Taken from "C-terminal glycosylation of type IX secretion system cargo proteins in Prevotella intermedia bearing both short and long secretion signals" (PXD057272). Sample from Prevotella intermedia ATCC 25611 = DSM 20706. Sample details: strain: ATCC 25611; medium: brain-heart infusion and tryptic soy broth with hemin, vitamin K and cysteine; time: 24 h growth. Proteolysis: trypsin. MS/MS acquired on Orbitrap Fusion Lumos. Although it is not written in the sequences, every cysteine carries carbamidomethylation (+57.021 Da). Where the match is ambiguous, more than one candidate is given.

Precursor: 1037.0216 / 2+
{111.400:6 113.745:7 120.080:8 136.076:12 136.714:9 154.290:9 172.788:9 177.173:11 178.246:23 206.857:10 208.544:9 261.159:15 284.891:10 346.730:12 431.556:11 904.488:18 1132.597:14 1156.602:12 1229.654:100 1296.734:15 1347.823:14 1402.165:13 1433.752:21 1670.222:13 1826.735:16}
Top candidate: LFDTYGFPLDLTELICR
Confidence: good, 90%
PTMs: only the fixed ones; Formula: C96H145N21O28S; Theoretical neutral mass: 2072.0289 Da; Mass error: -0.1 ppm; Backbone bonds with an ion: 5 of 16; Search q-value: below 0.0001; Protein match: Alanine--tRNA ligase (alaS, A0AAD1BIR5); Observed mass: 2072.029 Da
Identified fragments:
ion	m/z
immonium F	120.080
immonium Y	136.076
b2	261.159
y7	904.488
y9	1132.597
y10	1229.654
y12	1433.752